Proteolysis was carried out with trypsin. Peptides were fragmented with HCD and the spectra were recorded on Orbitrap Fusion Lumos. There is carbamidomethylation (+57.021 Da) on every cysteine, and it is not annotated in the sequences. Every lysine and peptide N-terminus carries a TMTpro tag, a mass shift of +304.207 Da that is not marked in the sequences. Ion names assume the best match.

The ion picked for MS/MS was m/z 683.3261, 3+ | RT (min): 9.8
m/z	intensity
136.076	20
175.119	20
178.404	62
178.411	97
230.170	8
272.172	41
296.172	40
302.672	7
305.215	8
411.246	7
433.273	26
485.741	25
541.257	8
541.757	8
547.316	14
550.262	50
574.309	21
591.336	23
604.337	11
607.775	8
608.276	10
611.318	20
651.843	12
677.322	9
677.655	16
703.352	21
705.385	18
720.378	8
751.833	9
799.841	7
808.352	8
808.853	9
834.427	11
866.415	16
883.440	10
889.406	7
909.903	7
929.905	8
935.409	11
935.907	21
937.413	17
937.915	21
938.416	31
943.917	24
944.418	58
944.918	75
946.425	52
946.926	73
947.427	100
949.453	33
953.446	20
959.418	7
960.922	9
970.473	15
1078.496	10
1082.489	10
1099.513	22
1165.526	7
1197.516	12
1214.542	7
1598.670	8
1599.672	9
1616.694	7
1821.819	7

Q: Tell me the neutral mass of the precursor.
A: Result 2046.956 Da; calc: (m/z − 1.00728) × 3.

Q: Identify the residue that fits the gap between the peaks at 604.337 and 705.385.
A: Observed difference: 101.048. Matching residue: threonine (T). Residue mass: 101.048.

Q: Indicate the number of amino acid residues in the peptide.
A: 14 residues.

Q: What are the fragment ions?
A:
- 175.12: y1 +R
- 272.17: y2 +P
- 591.34: y4 +YR
- 296.17: y4^2
- 720.38: y5 +E
- 883.44: y6 +Y
- 970.47: y7 +S
- 485.74: y7^2
- 1099.51: y8 +E
- 550.26: y8^2
- 1214.54: y9 +D
- 607.78: y9^2
- 808.35: y13^2
- 433.27: b1 +Q
- 547.32: b2 +N
- 604.34: b3 +G
- 705.39: b4 +T
- 834.43: b5 +E
- 949.45: b6 +D
- 1078.50: b7 +E
- 1165.53: b8 +S
- 411.25: y3-NH3
- 574.31: y4-NH3
- 703.35: y5-NH3
- 866.42: y6-NH3
- 953.45: y7-NH3
- 1082.49: y8-NH3
- 541.26: y8-H2O^2
- 1197.52: y9-NH3
- 1598.67: y13-NH3
- 799.84: y13-NH3^2
- 677.32: precursor-H2O^3
- 677.66: precursor-NH3^3
- 136.08: immonium Y
- 305.22: cleaved tag
- 541.76: y8-H2O^2 iso1
- 608.28: y9^2 iso1
- 808.85: y13^2 iso1
- 1599.67: y13-NH3 iso1

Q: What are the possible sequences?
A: QNGTEDESYEYRPR - 99%

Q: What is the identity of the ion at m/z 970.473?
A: Ion y7 is the peak at m/z 970.473: the last 7 residues (SYEYRPR), charge 1+.

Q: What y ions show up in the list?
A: y1, y2, y4, y5, y6, y7, y8, y9 and y13.

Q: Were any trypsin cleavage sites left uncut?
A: It has none.